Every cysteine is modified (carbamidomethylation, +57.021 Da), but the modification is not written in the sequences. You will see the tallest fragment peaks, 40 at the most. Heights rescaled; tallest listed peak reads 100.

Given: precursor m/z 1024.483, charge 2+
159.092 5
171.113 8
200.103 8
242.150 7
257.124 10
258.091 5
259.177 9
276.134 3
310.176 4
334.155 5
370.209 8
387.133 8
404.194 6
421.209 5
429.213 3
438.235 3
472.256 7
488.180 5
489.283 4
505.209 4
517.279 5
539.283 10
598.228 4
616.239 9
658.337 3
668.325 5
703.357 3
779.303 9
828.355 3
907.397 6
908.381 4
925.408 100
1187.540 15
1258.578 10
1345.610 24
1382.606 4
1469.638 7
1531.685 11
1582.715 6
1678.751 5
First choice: LGAQFWSAYVPCETQYK
Reliability: 99%
Modifications: only the fixed ones | Chemical formula: C95H134N22O27S | Intensity explained: 87% | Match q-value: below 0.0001 | Residues whose order the peaks leave open: L1-G2, Y9-V10, Y16-K17
Fragment assignments: 925.408 y7 | 1345.610 y11 | 1187.540 y9 | 1531.685 y12 | 1258.578 y10 | 539.283 y4 | 257.124 int. GAQ | 616.239 int. PCETQ | 779.303 int. PCETQY | 387.133 int. PCE | 171.113 b2 | 370.209 b4 | 200.103 int. AQ | 242.150 b3 | 907.397 y7-H2O | 404.194 int. GAQF | 1678.751 y13 | 517.279 b5 | 488.180 int. PCET | 668.325 y5 | 421.209 y3-NH3 | 258.091 int. PC | 334.155 int. FW | 159.092 imm(W) | 908.381 y7-NH3 | 489.283 a5 | 310.176 y2 | 703.357 b6 | 438.235 y3 | 276.134 int. QF | 828.355 y6

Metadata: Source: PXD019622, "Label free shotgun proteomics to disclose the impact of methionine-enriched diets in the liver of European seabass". The analysed material came from Dicentrarchus labrax. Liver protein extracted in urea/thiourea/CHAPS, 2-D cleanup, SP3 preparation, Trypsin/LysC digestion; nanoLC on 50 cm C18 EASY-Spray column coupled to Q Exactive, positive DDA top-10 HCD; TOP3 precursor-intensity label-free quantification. Sample details: material: liver; time: 85 days of feeding. Digestion: trypsin. The instrument in this experiment was Q Exactive.